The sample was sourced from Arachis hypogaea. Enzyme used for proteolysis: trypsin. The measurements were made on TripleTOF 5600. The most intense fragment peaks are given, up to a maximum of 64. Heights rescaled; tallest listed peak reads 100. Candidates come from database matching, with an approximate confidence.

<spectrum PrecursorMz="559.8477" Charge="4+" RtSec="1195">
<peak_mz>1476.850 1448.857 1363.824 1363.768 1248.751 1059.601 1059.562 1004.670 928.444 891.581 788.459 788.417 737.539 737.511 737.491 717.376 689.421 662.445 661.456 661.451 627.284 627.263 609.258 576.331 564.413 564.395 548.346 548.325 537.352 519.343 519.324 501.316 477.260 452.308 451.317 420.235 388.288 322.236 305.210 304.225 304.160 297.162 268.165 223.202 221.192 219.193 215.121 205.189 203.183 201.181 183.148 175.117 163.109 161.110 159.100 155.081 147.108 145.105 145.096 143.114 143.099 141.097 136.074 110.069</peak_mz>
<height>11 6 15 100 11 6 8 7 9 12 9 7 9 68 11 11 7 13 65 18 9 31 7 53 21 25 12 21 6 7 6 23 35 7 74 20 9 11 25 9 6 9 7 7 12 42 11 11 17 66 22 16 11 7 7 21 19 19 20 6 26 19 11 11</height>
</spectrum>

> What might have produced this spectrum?
(+304.21)-K(+304.21)PGIEDDIVPLK(+304.21) 99%

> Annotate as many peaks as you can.
451.317 y1, 564.395 y2, 661.456 y3, 737.511 b1, 891.581 b3, 1004.670 b4, 1248.751 b6, 1363.768 b7, 1476.850 b8, 788.459 b9^2, 1448.857 a8, 268.165 internal PGI, 627.263 internal PGIEDD, 305.210 whole tag

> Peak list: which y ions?
y1, y2 and y3.

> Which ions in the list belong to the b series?
b1, b3, b4, b6, b7, b8 and b9.

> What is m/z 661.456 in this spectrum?
The signal at m/z 661.456 is annotated y3: the last 3 residues (PLK), charge 1+.